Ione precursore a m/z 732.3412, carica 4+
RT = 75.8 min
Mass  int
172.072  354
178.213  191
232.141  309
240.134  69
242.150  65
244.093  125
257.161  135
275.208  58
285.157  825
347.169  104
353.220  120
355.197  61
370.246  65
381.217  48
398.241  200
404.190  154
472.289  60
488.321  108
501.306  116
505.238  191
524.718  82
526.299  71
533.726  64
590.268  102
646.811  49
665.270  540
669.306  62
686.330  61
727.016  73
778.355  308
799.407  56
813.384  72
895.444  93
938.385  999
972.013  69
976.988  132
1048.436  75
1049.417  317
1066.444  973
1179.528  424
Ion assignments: no assignments
Possible sequences: unknown
Observed mass: 2925.336 Da

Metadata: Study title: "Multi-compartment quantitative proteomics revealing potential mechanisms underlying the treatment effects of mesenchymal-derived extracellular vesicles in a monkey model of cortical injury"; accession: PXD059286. The specimen is from Macaca mulatta. Experimental condition: material: depleted plasma; health: cortical injury of primary motor cortex; time: 14 days after injury (before second infusion). Digest: trypsin. The mass spectrometer used was Orbitrap Fusion Lumos, with HCD as the fragmentation method.